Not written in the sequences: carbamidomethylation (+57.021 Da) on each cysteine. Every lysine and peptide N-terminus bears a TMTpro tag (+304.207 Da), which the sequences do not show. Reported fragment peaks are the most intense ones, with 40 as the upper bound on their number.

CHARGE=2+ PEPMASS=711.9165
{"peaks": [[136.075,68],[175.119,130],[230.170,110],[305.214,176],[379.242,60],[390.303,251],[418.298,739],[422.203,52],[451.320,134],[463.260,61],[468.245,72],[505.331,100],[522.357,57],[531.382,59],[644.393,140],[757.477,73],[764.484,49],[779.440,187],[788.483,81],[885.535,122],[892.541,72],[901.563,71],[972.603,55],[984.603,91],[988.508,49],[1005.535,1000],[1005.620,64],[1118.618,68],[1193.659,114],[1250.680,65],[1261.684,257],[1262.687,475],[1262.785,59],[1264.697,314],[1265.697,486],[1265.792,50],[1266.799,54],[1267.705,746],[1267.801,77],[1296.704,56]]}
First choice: LPELQVYTR (confident)
Molecular formula: C59[13C]7H108N14[15N]2O18 | Bonds covered: 6 of 8 | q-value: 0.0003 | Protein: Surfeit locus protein 2 (SURF2, Q15527) | Residues: 40-48 | Neutral mass: 1421.818 Da
Fragment assignments:
175.119	y1
779.440	y6
1005.535	y8
418.298	b1
644.393	b3
757.477	b4
885.535	b5
984.603	b6
422.203	y3-NH3
988.508	y8-NH3
390.303	a1
468.245	int(PELQ)
136.075	immonium Y
305.214	intact tag

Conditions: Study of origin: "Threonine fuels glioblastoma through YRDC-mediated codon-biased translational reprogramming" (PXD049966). The sample comes from Homo sapiens. The study asks how threonine and the tRNA t6A-modifying enzyme YRDC support elevated translation in glioblastoma stem cells. Proteomes of patient-derived glioblastoma stem cells grown in control or threonine-altered medium were compared using multiplexed TMTpro labelling. Sample details: strain: GSC456; material: glioblastoma stem cells; health: glioblastoma; fraction: 04. The peptides result from digestion with trypsin. Measured on Orbitrap Fusion Lumos (HCD).